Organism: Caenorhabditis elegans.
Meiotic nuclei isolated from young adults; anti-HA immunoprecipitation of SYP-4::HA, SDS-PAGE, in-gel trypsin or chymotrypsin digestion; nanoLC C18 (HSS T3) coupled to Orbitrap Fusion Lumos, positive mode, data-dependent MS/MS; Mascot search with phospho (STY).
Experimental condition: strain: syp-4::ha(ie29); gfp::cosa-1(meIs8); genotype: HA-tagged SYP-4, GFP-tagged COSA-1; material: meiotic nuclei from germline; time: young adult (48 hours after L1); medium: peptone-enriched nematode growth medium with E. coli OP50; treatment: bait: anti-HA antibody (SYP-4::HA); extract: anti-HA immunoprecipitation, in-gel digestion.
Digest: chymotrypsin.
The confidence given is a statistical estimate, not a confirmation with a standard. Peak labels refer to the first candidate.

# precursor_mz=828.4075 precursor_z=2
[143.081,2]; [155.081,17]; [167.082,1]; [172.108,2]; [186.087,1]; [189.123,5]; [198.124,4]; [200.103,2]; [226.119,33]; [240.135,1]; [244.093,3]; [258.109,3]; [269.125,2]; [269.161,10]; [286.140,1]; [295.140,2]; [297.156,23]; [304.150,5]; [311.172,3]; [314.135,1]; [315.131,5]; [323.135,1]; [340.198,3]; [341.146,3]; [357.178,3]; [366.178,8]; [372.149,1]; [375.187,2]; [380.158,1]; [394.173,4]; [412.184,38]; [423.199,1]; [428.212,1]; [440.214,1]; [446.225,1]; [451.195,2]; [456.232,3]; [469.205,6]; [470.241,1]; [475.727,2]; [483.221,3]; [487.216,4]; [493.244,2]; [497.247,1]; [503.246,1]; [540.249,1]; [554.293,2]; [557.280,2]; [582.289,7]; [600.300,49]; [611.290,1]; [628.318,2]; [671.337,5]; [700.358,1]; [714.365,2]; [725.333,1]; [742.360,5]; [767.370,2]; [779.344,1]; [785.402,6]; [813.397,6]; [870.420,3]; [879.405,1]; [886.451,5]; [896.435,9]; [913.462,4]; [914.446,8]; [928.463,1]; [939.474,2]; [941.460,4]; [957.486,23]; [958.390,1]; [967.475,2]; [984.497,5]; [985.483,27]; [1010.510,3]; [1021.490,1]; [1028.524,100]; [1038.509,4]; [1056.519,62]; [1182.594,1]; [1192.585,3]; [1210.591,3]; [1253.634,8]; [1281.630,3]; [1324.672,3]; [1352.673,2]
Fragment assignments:
mz,ion
189.123,y(2)
304.150,y(3)
375.187,y(4)
446.225,y(5)
503.246,y(6)
600.300,y(7)
671.337,y(8)
186.087,b(3)
456.232,b(5)
557.280,b(6)
628.318,b(7)
742.360,b(8)
813.397,b(9)
914.446,b(10)
985.483,b(11)
493.244,b(11)++
1056.519,b(12)
1210.591,b(14)
1281.630,b(15)
1352.673,b(16)
286.140,y(3)-H2O
357.178,y(4)-H2O
428.212,y(5)-H2O
582.289,y(7)-H2O
540.249,b(6)-NH3
611.290,b(7)-NH3
725.333,b(8)-NH3
896.435,b(10)-H2O
967.475,b(11)-H2O
1038.509,b(12)-H2O
1192.585,b(14)-H2O
714.365,a(8)
785.402,a(9)
886.451,a(10)
957.486,a(11)
1028.524,a(12)
1182.594,a(14)
1253.634,a(15)
1324.672,a(16)
200.103,int(GAA)
226.119,int(APG)
240.135,int(AAP)
244.093,int(ADG)
258.109,int(AAD)
297.156,int(AAPG)
315.131,int(GAAD)
412.184,int(PGAAD)
469.205,int(PGAADG)
Candidates: {"GAGNRTANATAAPGAADGL": "99%"}
Mods: none | Monoisotopic mass: 1654.8023 Da | Precursor mass error: -1.1 ppm | Intensity explained: 82% | Observed mass: 1654.800 Da | Order not fixed by the main ion series: G1-G3, N4-R5, G18-L19